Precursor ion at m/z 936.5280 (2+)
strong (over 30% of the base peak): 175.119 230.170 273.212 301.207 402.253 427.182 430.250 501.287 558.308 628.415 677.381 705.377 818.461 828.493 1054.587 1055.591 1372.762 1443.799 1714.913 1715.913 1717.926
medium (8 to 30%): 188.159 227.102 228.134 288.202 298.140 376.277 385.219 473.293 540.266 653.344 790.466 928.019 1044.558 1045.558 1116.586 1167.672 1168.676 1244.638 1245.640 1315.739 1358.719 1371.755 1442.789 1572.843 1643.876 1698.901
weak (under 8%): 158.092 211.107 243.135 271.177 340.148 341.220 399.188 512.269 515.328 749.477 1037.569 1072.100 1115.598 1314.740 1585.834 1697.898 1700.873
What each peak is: y1 +R at 175.119 | y2 +L at 288.202 | y4 +LN at 515.328 | y5 +L at 628.415 | y7 +AE at 828.493 | y9 +PE at 1054.587 | y10 +L at 1167.672 | y11 +F at 1314.740 | y12 +G at 1371.755 | y13 +A at 1442.789 | b1 +[+229.1629]-A at 301.207 | b2 +E at 430.250 | b3 +A at 501.287 | b4 +G at 558.308 | b5 +F at 705.377 | b6 +L at 818.461 | b8 +PE at 1044.558 | b9 +A at 1115.598 | b10 +E at 1244.638 | y1-NH3 at 158.092 | y2-NH3 at 271.177 | y3-NH3 at 385.219 | y9-NH3 at 1037.569 | y12-H2O++ at 677.381 | a1 at 273.212 | a3 at 473.293 | a6 at 790.466 | precursor-NH3++ at 928.019 | int PE at 227.102 | int LN at 228.134 | int EL at 243.135 | int PEA at 298.140 | int LLN at 341.220 | int PEAE at 427.182 | int PEAEL at 540.266 | whole tag at 230.170 | b8 13C at 1045.558 | y9 13C at 1055.591 | y10 13C at 1168.676
Candidates:
  [+229.1629]-AEAGFLPEAELLNLR, 99%
Modified residues: a TMT 6/10/11-plex tag on the N-terminus
Elemental formula: C82[13C]4H139N20[15N]O25
Theoretical neutral mass: 1871.0356 Da
Precursor error: +3.1 ppm
Share of listed intensity explained: 69%
Bond coverage: 12 of 14
Protein's organism: Mus musculus
Residues whose order the peaks leave open: P7-E8, L12-N13

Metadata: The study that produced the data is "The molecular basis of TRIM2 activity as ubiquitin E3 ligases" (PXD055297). The study covers Homo sapiens and Mus musculus. The study identifies ubiquitination substrates of the E3 ligase TRIM2 with ubiquitin-specific proximity labelling and TMT proteomics in transfected HEK293-T cells, maps TMEM106B ubiquitination sites and interactors, and profiles the full proteome of wild type versus TRIM2/TRIM3 double knockout mouse stem cell-derived neurons. Conditions of this sample: method: TMT isobaric labelling, high pH reversed-phase fractionation, nanoLC-MS/MS DDA; fraction: fraction 11. The protein sample was treated with trypsin for digestion. Peptides were fragmented with HCD.